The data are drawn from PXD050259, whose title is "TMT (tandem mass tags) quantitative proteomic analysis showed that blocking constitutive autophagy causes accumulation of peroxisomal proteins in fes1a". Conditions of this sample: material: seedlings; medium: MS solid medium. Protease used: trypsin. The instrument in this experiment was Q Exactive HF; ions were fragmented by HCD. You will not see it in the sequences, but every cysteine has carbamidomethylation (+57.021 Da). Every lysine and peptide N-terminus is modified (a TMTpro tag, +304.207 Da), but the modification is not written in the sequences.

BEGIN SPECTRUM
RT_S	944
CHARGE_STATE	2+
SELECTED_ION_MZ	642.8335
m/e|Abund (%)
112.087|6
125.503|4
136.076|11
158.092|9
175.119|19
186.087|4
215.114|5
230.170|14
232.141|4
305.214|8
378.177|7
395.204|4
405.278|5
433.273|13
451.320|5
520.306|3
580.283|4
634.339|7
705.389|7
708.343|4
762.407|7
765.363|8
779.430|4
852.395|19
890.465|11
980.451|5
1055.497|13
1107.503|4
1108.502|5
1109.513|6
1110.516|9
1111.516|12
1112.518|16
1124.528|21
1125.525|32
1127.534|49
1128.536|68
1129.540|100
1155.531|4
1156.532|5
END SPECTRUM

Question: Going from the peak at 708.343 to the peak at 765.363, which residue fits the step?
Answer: The step is 57.020; glycine (G) has residue mass 57.021 and matches it.

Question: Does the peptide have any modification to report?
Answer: The answer is no.

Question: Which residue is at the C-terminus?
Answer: Arginine [R].

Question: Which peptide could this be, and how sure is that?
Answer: QSGGAGQYGR [very strong, 99%]

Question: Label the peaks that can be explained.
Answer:
  112.087 R-NH3 immonium
  136.076 Y immonium
  158.092 y1-NH3
  175.119 y1
  186.087 internal GGA
  215.114 y2-NH3
  232.141 y2
  305.214 cleaved tag
  378.177 y3-NH3
  395.204 y3
  405.278 a1
  433.273 b1
  520.306 b2
  580.283 y5
  705.389 b5
  708.343 y7
  762.407 b6
  765.363 y8
  852.395 y9
  890.465 b7